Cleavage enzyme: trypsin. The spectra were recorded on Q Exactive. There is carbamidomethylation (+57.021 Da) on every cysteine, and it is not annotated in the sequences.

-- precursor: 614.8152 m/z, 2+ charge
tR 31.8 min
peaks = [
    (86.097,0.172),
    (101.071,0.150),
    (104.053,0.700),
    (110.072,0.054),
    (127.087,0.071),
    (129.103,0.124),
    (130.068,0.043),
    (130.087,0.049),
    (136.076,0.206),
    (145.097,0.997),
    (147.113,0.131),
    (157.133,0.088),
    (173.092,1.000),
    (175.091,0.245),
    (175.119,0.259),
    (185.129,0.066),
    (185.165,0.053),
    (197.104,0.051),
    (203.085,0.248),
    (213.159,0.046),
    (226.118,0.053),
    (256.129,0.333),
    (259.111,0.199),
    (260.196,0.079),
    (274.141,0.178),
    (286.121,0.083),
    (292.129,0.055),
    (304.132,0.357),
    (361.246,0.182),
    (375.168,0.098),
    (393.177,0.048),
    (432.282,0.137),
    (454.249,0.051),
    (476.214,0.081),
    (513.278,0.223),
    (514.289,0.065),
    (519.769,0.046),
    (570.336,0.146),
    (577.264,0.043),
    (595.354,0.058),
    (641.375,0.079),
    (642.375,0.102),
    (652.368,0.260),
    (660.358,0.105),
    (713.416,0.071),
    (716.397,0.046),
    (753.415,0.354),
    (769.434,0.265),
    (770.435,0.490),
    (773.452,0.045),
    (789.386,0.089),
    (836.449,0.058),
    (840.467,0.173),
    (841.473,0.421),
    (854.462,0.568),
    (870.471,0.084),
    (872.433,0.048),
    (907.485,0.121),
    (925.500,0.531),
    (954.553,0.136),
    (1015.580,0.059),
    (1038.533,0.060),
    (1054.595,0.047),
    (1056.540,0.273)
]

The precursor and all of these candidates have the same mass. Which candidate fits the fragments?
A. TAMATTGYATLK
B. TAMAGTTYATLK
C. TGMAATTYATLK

A
b and y ions that find a matching peak: 14 for A, 11 for B and 5 for C.

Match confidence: 99%
Labelled peaks:
86.097  imm. L/I
104.053  imm. M
129.103  y1-H2O
130.087  y1-NH3
136.076  imm. Y
145.097  a2
147.113  y1
173.092  b2
175.091  internal AM-CO
203.085  internal AM
260.196  y2
286.121  b3-H2O
292.129  internal GYA
304.132  b3
361.246  y3
375.168  b4
393.177  internal TGYA
432.282  y4
454.249  y9-H2O^2+
476.214  b5
519.769  y10-H2O^2+
577.264  b6
652.368  y6
753.415  y7
836.449  y8-H2O
854.462  y8
907.485  y9-H2O
925.500  y9
1038.533  y10-H2O
1056.540  y10
Looks chimeric with: SSVLAGAAPQAVR, charge 2, m/z 613.85; its peaks: y1 175.119, b3 274.141, y5 570.336, y6 641.375, y8 769.434, y9 840.467